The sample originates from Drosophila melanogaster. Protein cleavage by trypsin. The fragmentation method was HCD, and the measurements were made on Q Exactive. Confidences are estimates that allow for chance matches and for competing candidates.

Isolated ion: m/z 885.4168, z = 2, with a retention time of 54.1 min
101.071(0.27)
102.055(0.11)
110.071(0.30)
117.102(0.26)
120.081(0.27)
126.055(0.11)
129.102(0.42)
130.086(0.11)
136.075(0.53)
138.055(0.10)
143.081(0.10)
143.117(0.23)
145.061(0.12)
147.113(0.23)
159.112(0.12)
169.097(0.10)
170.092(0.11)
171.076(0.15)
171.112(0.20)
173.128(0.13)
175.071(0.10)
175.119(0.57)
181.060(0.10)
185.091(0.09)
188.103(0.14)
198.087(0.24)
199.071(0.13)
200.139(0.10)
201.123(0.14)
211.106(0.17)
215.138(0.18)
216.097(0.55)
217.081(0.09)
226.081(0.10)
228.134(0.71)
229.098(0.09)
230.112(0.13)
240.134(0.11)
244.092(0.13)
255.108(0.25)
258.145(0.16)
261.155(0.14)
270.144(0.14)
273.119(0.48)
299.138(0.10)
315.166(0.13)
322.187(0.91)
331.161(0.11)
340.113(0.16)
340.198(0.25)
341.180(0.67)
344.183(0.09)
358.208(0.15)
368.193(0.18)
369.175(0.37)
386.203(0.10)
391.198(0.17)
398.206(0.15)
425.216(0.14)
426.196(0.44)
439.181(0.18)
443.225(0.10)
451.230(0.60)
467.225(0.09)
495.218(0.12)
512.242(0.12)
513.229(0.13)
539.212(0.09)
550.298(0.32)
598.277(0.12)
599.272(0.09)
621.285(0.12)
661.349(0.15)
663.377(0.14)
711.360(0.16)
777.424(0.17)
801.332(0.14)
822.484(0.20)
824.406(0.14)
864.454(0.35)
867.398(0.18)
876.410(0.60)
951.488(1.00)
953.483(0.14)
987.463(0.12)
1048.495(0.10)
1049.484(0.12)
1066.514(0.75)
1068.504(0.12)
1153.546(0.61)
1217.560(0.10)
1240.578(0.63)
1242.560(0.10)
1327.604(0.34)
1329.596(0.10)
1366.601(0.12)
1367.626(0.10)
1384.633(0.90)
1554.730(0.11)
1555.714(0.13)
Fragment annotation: 175.119 y1, 322.187 y2, 451.230 y3, 550.298 y4, 663.377 y5, 777.424 y6, 864.454 y7, 951.488 y8, 1066.514 y9, 1153.546 y10, 1240.578 y11, 1327.604 y12, 1384.633 y13, 1554.730 y15, 216.097 b2, 273.119 b3, 386.203 b4, 443.225 b5, 1048.495 y9-H2O, 1049.484 y9-NH3, 198.087 b2-H2O, 199.071 b2-NH3, 255.108 b3-H2O, 368.193 b4-H2O, 369.175 b4-NH3, 425.216 b5-H2O, 426.196 b5-NH3, 512.242 b6-H2O, 513.229 b6-NH3, 599.272 b7-H2O, 801.332 b9-H2O, 101.071 a1, 188.103 a2, 358.208 a4, 876.410 p-H2O^2+, 143.117 internal-GL-CO, 145.061 internal-SG, 171.112 internal-GL, 175.071 internal-SS, 200.139 internal-NL-CO, 228.134 internal-NL, 240.134 internal-SGL-H2O, 258.145 internal-SGL, 315.166 internal-SNL, 102.055 immonium E, 120.081 immonium F
ID: QSGLGSSSN[Deamidated]SSNLVEFR
Probability: 99%
Elemental formula: C72H116N22O30
Monoisotopic mass: 1768.8228 Da
Precursor mass error: -2.1 ppm
Cleavages seen: 15 of 16
Measured neutral mass: 1768.819 Da
Residues whose order the peaks leave open: Q1-S2